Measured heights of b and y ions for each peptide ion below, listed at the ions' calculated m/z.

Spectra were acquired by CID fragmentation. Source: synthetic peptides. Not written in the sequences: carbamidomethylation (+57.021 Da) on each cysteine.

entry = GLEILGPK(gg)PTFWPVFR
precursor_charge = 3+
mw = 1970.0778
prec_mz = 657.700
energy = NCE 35
* 259.6579 / 1 <y4++>
* 300.1554 / 3 <b3>
* 352.6976 / 1 <y5++>
* 413.2395 / 8 <b4>
* 461.7715 / 1 <b8++>
* 510.2979 / 1 <b9++>
* 518.3085 / 12 <y4>
* 525.2820 / 12 <y8++>
* 526.3235 / 28 <b5>
* 583.3450 / 10 <b6>
* 634.3559 / 2 <b11++>
* 694.8773 / 38 <y10++>
* 704.3879 / 5 <y5>
* 723.3881 / 100 <y11++>
* 727.3956 / 3 <b12++>
* 779.9301 / 12 <y12++>
* 836.4721 / 4 <y13++>
* 851.4563 / 2 <y6>
* 900.9934 / 2 <y14++>
* 922.5356 / 6 <b8>
* 1049.5568 / 3 <y8>

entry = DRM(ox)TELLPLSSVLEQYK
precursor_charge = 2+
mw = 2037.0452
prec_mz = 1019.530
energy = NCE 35
* 438.2347 / 11 <y3>
* 567.2773 / 11 <y4>
* 649.2610 / 11 <b5>
* 680.3614 / 17 <y5>
* 762.3451 / 11 <b6>
* 866.4618 / 11 <y7>
* 875.4291 / 83 <b7>
* 946.4771 / 6 <b16++>
* 953.4938 / 17 <y8>
* 962.0164 / 100 <y16++>
* 1085.5659 / 11 <b9>
* 1163.6306 / 100 <y10>
* 1276.7147 / 17 <y11>
* 1358.6985 / 11 <b12>
* 1389.7988 / 11 <y12>
* 1471.7825 / 17 <b13>
* 1600.8251 / 17 <b14>
* 1728.8837 / 11 <b15>

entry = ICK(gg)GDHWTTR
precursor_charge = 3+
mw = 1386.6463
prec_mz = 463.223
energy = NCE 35
* 175.1190 / 2 <y1>
* 274.1220 / 16 <b2>
* 276.1666 / 2 <y2>
* 282.1505 / 1 <y4++>
* 287.1443 / 3 <b4++>
* 350.6799 / 12 <y5++>
* 377.2143 / 15 <y3>
* 408.1934 / 3 <y6++>
* 413.1872 / 10 <b6++>
* 436.7041 / 21 <y7++>
* 506.2269 / 5 <b7++>
* 516.2599 / 6 <b3>
* 556.7507 / 1 <b8++>
* 557.7731 / 85 <y8++>
* 563.2936 / 18 <y4>
* 573.2814 / 5 <b4>
* 607.2746 / 1 <b9++>
* 637.7884 / 100 <y9++>
* 688.3083 / 3 <b5>
* 700.3525 / 3 <y5>
* 872.4009 / 1 <y7>

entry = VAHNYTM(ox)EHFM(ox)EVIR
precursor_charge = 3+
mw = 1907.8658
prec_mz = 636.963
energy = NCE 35
* 308.1717 / 17 <b3>
* 387.2714 / 7 <y3>
* 405.7126 / 3 <y6++>
* 422.2146 / 7 <b4>
* 474.2420 / 7 <y7++>
* 516.3140 / 7 <y4>
* 538.7633 / 3 <y8++>
* 550.2349 / 10 <b9++>
* 585.2780 / 10 <b5>
* 612.2810 / 3 <y9++>
* 623.7691 / 7 <b10++>
* 662.8049 / 13 <y10++>
* 663.3494 / 20 <y5>
* 744.3365 / 43 <y11++>
* 761.8081 / 7 <b12++>
* 801.3580 / 100 <y12++>
* 810.4178 / 17 <y6>
* 811.3423 / 17 <b13++>
* 869.8875 / 27 <y13++>
* 947.4767 / 7 <y7>
* 962.4036 / 7 <b8>

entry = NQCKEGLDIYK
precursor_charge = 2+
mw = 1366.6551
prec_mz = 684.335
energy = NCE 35
* 243.1088 / 5 <b2>
* 310.1761 / 72 <y2>
* 326.1892 / 5 <y5++>
* 330.6421 / 2 <b5++>
* 354.7000 / 2 <y6++>
* 359.1529 / 2 <b6++>
* 403.1394 / 4 <b3>
* 415.6949 / 3 <b7++>
* 419.2213 / 4 <y7++>
* 423.2602 / 74 <y3>
* 473.2084 / 15 <b8++>
* 483.2687 / 2 <y8++>
* 529.7504 / 7 <b9++>
* 531.2344 / 10 <b4>
* 538.2871 / 87 <y4>
* 563.2841 / 16 <y9++>
* 611.2820 / 18 <b10++>
* 627.3134 / 95 <y10++>
* 651.3712 / 40 <y5>
* 660.2770 / 18 <b5>
* 708.3926 / 100 <y6>
* 717.2985 / 4 <b6>
* 830.3825 / 13 <b7>
* 837.4352 / 56 <y7>
* 945.4095 / 29 <b8>
* 965.5302 / 3 <y8>
* 1058.4935 / 23 <b9>
* 1125.5609 / 6 <y9>
* 1221.5569 / 21 <b10>

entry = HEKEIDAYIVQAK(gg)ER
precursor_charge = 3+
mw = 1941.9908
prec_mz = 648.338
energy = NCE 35
* 262.6268 / 10 <b4++>
* 267.1088 / 7 <b2>
* 304.1616 / 13 <y2>
* 309.1719 / 2 <y4++>
* 319.1689 / 4 <b5++>
* 373.2012 / 16 <y5++>
* 376.6823 / 15 <b6++>
* 395.2037 / 3 <b3>
* 412.2009 / 5 <b7++>
* 422.7354 / 32 <y6++>
* 479.2774 / 18 <y7++>
* 493.7325 / 43 <b8++>
* 524.2463 / 17 <b4>
* 546.2994 / 53 <y3>
* 550.2745 / 86 <b9++>
* 560.8091 / 15 <y8++>
* 596.3276 / 22 <y9++>
* 599.8088 / 57 <b10++>
* 617.3365 / 98 <y4>
* 637.3304 / 15 <b5>
* 653.8411 / 5 <y10++>
* 663.8381 / 26 <b11++>
* 699.3566 / 23 <b12++>
* 710.3832 / 4 <y11++>
* 745.3951 / 100 <y5>
* 752.3574 / 16 <b6>
* 774.9045 / 5 <y12++>
* 820.4255 / 28 <b13++>
* 823.3945 / 13 <b7>
* 838.9520 / 10 <y13++>
* 844.4636 / 63 <y6>
* 884.9468 / 22 <b14++>
* 903.4733 / 9 <y14++>
* 957.5476 / 13 <y7>
* 986.4578 / 13 <b8>
* 1099.5419 / 11 <b9>
* 1120.6110 / 1 <y8>
* 1191.6481 / 2 <y9>
* 1198.6102 / 5 <b10>

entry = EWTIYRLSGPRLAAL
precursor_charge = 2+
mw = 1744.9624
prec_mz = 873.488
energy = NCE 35
* 316.1292 / 1 <b2>
* 417.1768 / 2 <b3>
* 553.7851 / 1 <b9++>
* 608.8617 / 2 <y11++>
* 640.4141 / 7 <y6>
* 665.4037 / 4 <y12++>
* 680.3621 / 15 <b11++>
* 693.3243 / 2 <b5>
* 697.4355 / 12 <y7>
* 715.9276 / 6 <y13++>
* 736.9041 / 3 <b12++>
* 772.4226 / 10 <b13++>
* 784.4676 / 17 <y8>
* 807.9412 / 36 <b14++>
* 808.9672 / 100 <y14++>
* 849.4254 / 9 <b6>
* 897.5516 / 16 <y9>
* 962.5094 / 4 <b7>
* 1049.5415 / 7 <b8>
* 1106.5629 / 6 <b9>
* 1216.7161 / 1 <y11>
* 1430.8478 / 1 <y13>

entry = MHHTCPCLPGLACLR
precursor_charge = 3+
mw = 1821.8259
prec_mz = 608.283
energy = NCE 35
* 269.1067 / 2 <b2>
* 288.2030 / 1 <y2>
* 382.6520 / 1 <b6++>
* 393.7182 / 56 <y7++>
* 448.2337 / 4 <y3>
* 450.2602 / 4 <y8++>
* 462.6673 / 12 <b7++>
* 507.2133 / 1 <b4>
* 519.2708 / 100 <y4>
* 530.2755 / 3 <y9++>
* 567.7357 / 6 <b9++>
* 578.8019 / 16 <y10++>
* 596.2465 / 12 <b10++>
* 632.3549 / 3 <y5>
* 652.7885 / 11 <b11++>
* 667.2439 / 4 <b5>
* 688.3070 / 4 <b12++>
* 689.3763 / 8 <y6>
* 709.3411 / 2 <y12++>
* 768.3224 / 2 <b13++>
* 777.8705 / 2 <y13++>
* 786.4291 / 69 <y7>
* 824.8644 / 2 <b14++>
* 899.5131 / 3 <y8>
* 924.3273 / 3 <b7>
* 1037.4114 / 20 <b8>

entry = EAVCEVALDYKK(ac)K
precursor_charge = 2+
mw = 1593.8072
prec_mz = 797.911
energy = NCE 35
* 300.1554 / 5 <b3>
* 317.2183 / 15 <y2>
* 418.7475 / 2 <y6++>
* 445.3133 / 8 <y3>
* 454.2660 / 1 <y7++>
* 460.1860 / 7 <b4>
* 503.8002 / 2 <y8++>
* 568.3215 / 2 <y9++>
* 589.2286 / 10 <b5>
* 608.3766 / 59 <y4>
* 639.8054 / 4 <b11++>
* 648.3369 / 45 <y10++>
* 688.2971 / 14 <b6>
* 697.8710 / 44 <y11++>
* 723.4036 / 57 <y5>
* 724.8582 / 9 <b12++>
* 733.3896 / 13 <y12++>
* 759.3342 / 12 <b7>
* 836.4876 / 42 <y6>
* 872.4182 / 11 <b8>
* 907.5247 / 100 <y7>
* 987.4452 / 16 <b9>
* 1006.5931 / 47 <y8>
* 1135.6357 / 26 <y9>
* 1150.5085 / 5 <b10>
* 1278.6035 / 4 <b11>
* 1295.6664 / 25 <y10>
* 1394.7349 / 2 <y11>
* 1448.7090 / 13 <b12>